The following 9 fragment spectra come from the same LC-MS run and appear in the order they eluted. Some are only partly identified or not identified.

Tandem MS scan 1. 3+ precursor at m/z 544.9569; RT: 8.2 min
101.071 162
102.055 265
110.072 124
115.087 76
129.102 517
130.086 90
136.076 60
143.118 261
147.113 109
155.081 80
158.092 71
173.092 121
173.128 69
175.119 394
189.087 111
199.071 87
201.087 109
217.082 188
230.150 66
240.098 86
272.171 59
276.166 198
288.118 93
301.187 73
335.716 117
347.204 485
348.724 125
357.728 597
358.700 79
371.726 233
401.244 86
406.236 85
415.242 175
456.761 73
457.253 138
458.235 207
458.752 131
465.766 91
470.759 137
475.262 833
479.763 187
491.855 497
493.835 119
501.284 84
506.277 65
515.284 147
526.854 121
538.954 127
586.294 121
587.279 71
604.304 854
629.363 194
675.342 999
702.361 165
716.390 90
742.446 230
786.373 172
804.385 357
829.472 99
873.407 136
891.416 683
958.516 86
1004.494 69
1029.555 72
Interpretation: TKK[+14.0157]QELSEAEQATR
Conf.: 0.70
Other possibilities: TKKQE[+14.0157]LSEAEQATR, 0.15
Annotation under the best match:
| m/z | ion |
|---|---|
| 175.12 | y1 |
| 276.17 | y2 |
| 347.20 | y3 |
| 475.26 | y4 |
| 604.30 | y5 |
| 675.34 | y6 |
| 804.39 | y7 |
| 891.42 | y8 |
| 1004.49 | y9 |
| 702.36 | y12(2+) |
| 230.15 | b2 |
| 629.36 | b5 |
| 742.45 | b6 |
| 371.73 | b6(2+) |
| 829.47 | b7 |
| 415.24 | b7(2+) |
| 958.52 | b8 |
| 479.76 | b8(2+) |
| 1029.56 | b9 |
| 515.28 | b9(2+) |
| 158.09 | y1-NH3 |
| 457.25 | y4-H2O |
| 458.24 | y4-NH3 |
| 586.29 | y5-H2O |
| 587.28 | y5-NH3 |
| 786.37 | y7-H2O |
| 873.41 | y8-H2O |
| 406.24 | b7-H2O(2+) |
| 470.76 | b8-H2O(2+) |
| 506.28 | b9-H2O(2+) |
| 538.95 | parent-H2O(3+) |
| 155.08 | int AT-H2O |
| 173.09 | int AT |
| 189.09 | int SE-CO |
| 199.07 | int SE-H2O |
| 201.09 | int EA |
| 217.08 | int SE |
| 288.12 | int SEA |
| 101.07 | imm(Q) |
| 102.06 | imm(E) |

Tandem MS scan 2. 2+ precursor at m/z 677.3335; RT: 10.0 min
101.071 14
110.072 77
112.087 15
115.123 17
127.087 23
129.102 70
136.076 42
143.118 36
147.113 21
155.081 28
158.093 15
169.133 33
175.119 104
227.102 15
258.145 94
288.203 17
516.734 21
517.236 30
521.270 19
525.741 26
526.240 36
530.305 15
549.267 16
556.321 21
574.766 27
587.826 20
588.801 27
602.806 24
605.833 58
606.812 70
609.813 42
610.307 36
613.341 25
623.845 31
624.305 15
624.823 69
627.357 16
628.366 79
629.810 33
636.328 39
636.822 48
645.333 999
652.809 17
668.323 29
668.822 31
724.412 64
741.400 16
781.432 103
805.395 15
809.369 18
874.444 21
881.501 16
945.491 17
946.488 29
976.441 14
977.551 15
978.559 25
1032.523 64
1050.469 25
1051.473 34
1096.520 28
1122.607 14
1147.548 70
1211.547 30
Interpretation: K[+14.0157]DSGFQM[+15.9949]NQLR
Conf.: 0.40
Annotation:
| m/z | ion |
|---|---|
| 175.12 | y1 |
| 288.20 | y2 |
| 530.31 | y4 |
| 805.40 | y6 |
| 1096.52 | y9 |
| 1211.55 | y10 |
| 258.15 | b2 |
| 549.27 | b5 |
| 158.09 | y1-NH3 |
| 613.34 | y5-CH4SO |
| 741.40 | y6-CH4SO |
| 945.49 | y8-CH4SO |
| 1032.52 | y9-CH4SO |
| 1147.55 | y10-CH4SO |
| 115.12 | a1 |
| 521.27 | a5 |
| 645.33 | parent-CH4SO(2+) |
| 668.32 | parent-H2O(2+) |
| 668.82 | parent-NH3(2+) |
| 101.07 | imm(Q) |
| 112.09 | imm(R-NH3) |

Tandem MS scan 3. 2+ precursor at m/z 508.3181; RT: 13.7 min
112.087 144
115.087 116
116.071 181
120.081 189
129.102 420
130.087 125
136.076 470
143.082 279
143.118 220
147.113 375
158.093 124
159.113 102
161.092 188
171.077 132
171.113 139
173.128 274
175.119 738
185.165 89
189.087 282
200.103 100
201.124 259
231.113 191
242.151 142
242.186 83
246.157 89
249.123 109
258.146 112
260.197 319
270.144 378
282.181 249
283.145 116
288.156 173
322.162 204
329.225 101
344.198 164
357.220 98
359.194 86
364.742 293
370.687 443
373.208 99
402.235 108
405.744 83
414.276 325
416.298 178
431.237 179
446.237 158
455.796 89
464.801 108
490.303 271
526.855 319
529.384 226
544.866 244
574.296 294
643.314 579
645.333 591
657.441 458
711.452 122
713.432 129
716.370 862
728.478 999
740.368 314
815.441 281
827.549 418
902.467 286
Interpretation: STVAQLVK[+14.0157]R
Conf.: 0.90
Annotation:
| m/z | ion |
|---|---|
| 175.12 | y1 |
| 416.30 | y3 |
| 529.38 | y4 |
| 657.44 | y5 |
| 329.23 | y5(2+) |
| 728.48 | y6 |
| 364.74 | y6(2+) |
| 827.55 | y7 |
| 414.28 | y7(2+) |
| 464.80 | y8(2+) |
| 189.09 | b2 |
| 288.16 | b3 |
| 359.19 | b4 |
| 158.09 | y1-NH3 |
| 711.45 | y6-NH3 |
| 455.80 | y8-H2O(2+) |
| 171.08 | b2-H2O |
| 270.14 | b3-H2O |
| 161.09 | a2 |
| 112.09 | imm(R-NH3) |

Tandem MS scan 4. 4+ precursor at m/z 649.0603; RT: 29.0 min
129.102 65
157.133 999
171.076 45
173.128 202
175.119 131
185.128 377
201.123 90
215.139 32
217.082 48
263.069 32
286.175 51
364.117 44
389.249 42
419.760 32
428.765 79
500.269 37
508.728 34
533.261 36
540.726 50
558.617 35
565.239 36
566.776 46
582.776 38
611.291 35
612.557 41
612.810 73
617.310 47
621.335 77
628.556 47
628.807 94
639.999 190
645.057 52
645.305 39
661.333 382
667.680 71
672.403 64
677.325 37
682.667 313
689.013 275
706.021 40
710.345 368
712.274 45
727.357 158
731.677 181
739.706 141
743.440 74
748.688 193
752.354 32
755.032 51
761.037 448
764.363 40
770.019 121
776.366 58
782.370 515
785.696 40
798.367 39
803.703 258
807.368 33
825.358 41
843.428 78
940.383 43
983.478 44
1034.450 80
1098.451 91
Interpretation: ALTDM[+15.9949]PQM[+31.9898]RMELERPGGNEITR
Conf.: 0.10
Other possibilities: ALTDMPQM[+31.9898]RM[+15.9949]ELERPGGNEITR, 0.10; ALTDM[+31.9898]PQMRM[+15.9949]ELERPGGNEITR, 0.10
Annotation under the best match:
| m/z | ion |
|---|---|
| 175.12 | y1 |
| 389.25 | y3 |
| 843.43 | y8 |
| 500.27 | y9(2+) |
| 621.34 | y11(2+) |
| 682.67 | y17(3+) |
| 731.68 | y18(3+) |
| 770.02 | y19(3+) |
| 803.70 | y20(3+) |
| 185.13 | b2 |
| 286.18 | b3 |
| 157.13 | a2 |
| 364.12 | int TDM[+15.9949] |

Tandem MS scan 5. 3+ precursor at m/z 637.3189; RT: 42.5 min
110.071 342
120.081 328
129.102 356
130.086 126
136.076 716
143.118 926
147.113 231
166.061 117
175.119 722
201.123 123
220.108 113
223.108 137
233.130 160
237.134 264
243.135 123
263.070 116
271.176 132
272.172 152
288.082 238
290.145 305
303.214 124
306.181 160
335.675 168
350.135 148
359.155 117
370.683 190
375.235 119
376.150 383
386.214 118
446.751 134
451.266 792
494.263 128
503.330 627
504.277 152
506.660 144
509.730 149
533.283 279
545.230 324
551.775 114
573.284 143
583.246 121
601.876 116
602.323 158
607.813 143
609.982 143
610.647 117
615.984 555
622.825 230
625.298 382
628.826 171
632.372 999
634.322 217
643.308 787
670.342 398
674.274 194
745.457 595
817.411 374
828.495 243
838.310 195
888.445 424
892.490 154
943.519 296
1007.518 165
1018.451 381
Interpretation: YK[+14.0157]SYSPYDM[+15.9949]LESIRK
Conf.: 0.85
Annotation:
| m/z | ion |
|---|---|
| 147.11 | y1 |
| 303.21 | y2 |
| 503.33 | y4 |
| 632.37 | y5 |
| 745.46 | y6 |
| 892.49 | y7 |
| 446.75 | y7(2+) |
| 1007.52 | y8 |
| 634.32 | y10(2+) |
| 306.18 | b2 |
| 643.31 | b5 |
| 370.68 | b6(2+) |
| 1018.45 | b8 |
| 509.73 | b8(2+) |
| 583.25 | b9(2+) |
| 129.10 | y1-H2O |
| 130.09 | y1-NH3 |
| 828.50 | y7-CH4SO |
| 943.52 | y8-CH4SO |
| 602.32 | y10-CH4SO(2+) |
| 625.30 | b5-H2O |
| 615.98 | parent-CH4SO(3+) |
| 376.15 | int PYD |
| 136.08 | imm(Y) |

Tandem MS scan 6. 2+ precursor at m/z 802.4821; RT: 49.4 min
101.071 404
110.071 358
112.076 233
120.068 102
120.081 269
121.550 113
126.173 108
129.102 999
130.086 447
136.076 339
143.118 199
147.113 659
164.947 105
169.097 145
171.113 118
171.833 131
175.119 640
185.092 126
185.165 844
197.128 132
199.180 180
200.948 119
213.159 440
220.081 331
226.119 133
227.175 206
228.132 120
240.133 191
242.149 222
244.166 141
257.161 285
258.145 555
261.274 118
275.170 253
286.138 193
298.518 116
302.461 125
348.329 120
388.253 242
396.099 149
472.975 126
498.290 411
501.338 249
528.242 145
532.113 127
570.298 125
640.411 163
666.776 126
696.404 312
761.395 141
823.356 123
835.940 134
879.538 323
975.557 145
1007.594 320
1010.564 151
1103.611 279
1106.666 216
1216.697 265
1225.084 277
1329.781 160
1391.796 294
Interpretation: VIEK[+27.9949]VQHIQLLQK
Conf.: 0.90
Annotation:
| m/z | ion |
|---|---|
| 147.11 | y1 |
| 275.17 | y2 |
| 388.25 | y3 |
| 501.34 | y4 |
| 879.54 | y7 |
| 1007.59 | y8 |
| 1106.67 | y9 |
| 1391.80 | y11 |
| 696.40 | y11(2+) |
| 213.16 | b2 |
| 498.29 | b4 |
| 975.56 | b8 |
| 1103.61 | b9 |
| 1216.70 | b10 |
| 1329.78 | b11 |
| 129.10 | y1-H2O |
| 130.09 | y1-NH3 |
| 257.16 | y2-H2O |
| 258.15 | y2-NH3 |
| 185.17 | a2 |
| 199.18 | int LL-CO |
| 227.18 | int LL |
| 228.13 | int VQ |
| 242.15 | int IQ |
| 286.14 | int EK[+27.9949] |
| 101.07 | imm(Q) |
| 110.07 | imm(H) |

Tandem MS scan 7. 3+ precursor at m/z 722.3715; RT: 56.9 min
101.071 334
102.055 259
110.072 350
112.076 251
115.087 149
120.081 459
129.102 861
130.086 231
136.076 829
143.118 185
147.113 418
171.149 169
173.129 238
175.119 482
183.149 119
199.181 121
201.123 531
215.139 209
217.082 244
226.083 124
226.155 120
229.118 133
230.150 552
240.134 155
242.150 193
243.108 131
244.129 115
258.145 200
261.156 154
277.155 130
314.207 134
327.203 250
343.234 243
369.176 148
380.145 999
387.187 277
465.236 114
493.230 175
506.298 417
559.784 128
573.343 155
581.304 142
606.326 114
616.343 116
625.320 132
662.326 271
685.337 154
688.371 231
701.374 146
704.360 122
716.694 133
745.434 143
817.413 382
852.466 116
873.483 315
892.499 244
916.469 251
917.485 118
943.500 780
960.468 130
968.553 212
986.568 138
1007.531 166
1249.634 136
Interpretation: M[+15.9949]K[+14.0157]GLIDEVNQDFTNRINK
Conf.: 0.85
Annotation:
| m/z | ion |
|---|---|
| 147.11 | y1 |
| 261.16 | y2 |
| 745.43 | y6 |
| 892.50 | y7 |
| 1007.53 | y8 |
| 1249.63 | y10 |
| 625.32 | y10(2+) |
| 573.34 | b5 |
| 688.37 | b6 |
| 817.41 | b7 |
| 129.10 | y1-H2O |
| 130.09 | y1-NH3 |
| 244.13 | y2-NH3 |
| 559.78 | y9-NH3(2+) |
| 226.16 | b2-CH4SO |
| 716.69 | parent-NH3(3+) |
| 101.07 | imm(Q) |
| 102.06 | imm(E) |
| 120.08 | imm(F) |

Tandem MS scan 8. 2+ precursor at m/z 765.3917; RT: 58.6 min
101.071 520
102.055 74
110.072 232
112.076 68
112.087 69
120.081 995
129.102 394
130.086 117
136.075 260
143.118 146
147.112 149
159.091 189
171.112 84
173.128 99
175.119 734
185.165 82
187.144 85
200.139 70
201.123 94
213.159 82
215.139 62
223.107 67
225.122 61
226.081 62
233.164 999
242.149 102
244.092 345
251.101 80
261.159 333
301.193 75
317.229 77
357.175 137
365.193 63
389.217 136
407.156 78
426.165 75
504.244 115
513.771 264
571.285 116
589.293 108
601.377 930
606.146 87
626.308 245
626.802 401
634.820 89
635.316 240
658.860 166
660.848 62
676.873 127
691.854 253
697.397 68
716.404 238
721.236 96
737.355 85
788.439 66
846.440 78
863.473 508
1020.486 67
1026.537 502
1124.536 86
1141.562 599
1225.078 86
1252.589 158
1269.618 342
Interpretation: FLQDYFDGNLK[+14.0157]R
Conf.: 0.90
Annotation:
| m/z | ion |
|---|---|
| 175.12 | y1 |
| 317.23 | y2 |
| 601.38 | y5 |
| 716.40 | y6 |
| 863.47 | y7 |
| 1026.54 | y8 |
| 513.77 | y8(2+) |
| 1141.56 | y9 |
| 571.29 | y9(2+) |
| 1269.62 | y10 |
| 635.32 | y10(2+) |
| 691.85 | y11(2+) |
| 261.16 | b2 |
| 389.22 | b3 |
| 504.24 | b4 |
| 846.44 | y7-NH3 |
| 1124.54 | y9-NH3 |
| 1252.59 | y10-NH3 |
| 626.31 | y10-H2O(2+) |
| 626.80 | y10-NH3(2+) |
| 233.16 | a2 |
| 242.15 | int LQ |
| 244.09 | int QD |
| 357.18 | int LQD |
| 407.16 | int QDY |
| 426.17 | int DYF |
| 101.07 | imm(Q) |
| 112.09 | imm(R-NH3) |
| 120.08 | imm(F) |
| 136.08 | imm(Y) |

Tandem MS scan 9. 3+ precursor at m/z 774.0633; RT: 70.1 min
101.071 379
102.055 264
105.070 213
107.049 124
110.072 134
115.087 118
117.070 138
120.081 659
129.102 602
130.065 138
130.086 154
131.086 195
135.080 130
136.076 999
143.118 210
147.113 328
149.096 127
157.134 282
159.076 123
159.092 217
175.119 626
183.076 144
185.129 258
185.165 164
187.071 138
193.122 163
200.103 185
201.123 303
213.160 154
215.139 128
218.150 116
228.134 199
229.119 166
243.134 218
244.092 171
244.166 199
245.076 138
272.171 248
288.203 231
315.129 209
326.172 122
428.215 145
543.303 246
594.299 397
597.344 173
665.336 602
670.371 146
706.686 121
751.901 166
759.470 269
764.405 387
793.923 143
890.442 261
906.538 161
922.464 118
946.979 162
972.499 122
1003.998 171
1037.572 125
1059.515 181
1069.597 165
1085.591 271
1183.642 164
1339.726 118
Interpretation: IAQDLEM[+15.9949]YGVNYFEIKNKK picked at isotope +1
Conf.: 0.99
Annotation:
| m/z | ion |
|---|---|
| 147.11 | y1 |
| 759.47 | y6 |
| 906.54 | y7 |
| 1069.60 | y8 |
| 1183.64 | y9 |
| 1339.73 | y11 |
| 670.37 | y11(2+) |
| 751.90 | y12(2+) |
| 1004.00 | y16(2+) |
| 185.13 | b2 |
| 428.22 | b4 |
| 129.10 | y1-H2O |
| 130.09 | y1-NH3 |
| 1059.52 | y17-NH3(2+) |
| 157.13 | a2 |
| 315.13 | int AQD |
| 101.07 | imm(Q) |
| 102.06 | imm(E) |
| 120.08 | imm(F) |
| 136.08 | imm(Y) |

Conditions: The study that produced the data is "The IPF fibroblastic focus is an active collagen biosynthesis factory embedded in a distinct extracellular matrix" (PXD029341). Biological source: Homo sapiens. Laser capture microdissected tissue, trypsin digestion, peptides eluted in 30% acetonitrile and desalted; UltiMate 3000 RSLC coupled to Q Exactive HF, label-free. Experimental condition: material: lung tissue, laser capture microdissected; clinical group: non-fibrotic control. Digested with trypsin. Spectra from Q Exactive HF, fragmentation method HCD.